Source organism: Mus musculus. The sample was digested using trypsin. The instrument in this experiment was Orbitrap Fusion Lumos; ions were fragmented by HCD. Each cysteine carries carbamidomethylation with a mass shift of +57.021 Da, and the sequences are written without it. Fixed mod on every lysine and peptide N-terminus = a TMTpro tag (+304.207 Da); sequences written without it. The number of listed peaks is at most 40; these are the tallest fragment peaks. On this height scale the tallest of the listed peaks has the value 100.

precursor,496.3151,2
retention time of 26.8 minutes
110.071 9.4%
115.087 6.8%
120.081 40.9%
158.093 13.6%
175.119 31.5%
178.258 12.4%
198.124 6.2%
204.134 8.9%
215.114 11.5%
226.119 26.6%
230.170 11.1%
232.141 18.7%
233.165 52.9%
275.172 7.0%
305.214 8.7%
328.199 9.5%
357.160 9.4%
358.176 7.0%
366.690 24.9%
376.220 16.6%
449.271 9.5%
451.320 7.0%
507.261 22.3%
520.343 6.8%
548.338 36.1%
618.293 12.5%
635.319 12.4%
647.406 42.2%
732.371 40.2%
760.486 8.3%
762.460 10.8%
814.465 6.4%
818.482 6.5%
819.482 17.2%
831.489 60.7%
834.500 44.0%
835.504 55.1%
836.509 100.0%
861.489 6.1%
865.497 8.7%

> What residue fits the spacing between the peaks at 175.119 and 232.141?
The distance between the peaks is 57.022, which fits the residue mass of glycine (G), 57.021.

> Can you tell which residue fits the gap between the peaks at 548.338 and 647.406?
A gap of 99.068 fits valine (V), residue mass 99.068.

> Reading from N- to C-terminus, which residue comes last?
Arginine (R).

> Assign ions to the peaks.
* 158.093 = y(1)-NH3
* 175.119 = y(1)
* 215.114 = y(2)-NH3
* 232.141 = y(2)
* 305.214 = whole tag
* 328.199 = y(3)-NH3
* 449.271 = b(2)
* 520.343 = a(3)
* 548.338 = b(3)
* 647.406 = b(4)
* 760.486 = b(5)

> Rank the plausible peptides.
* SGVVLGR | 99%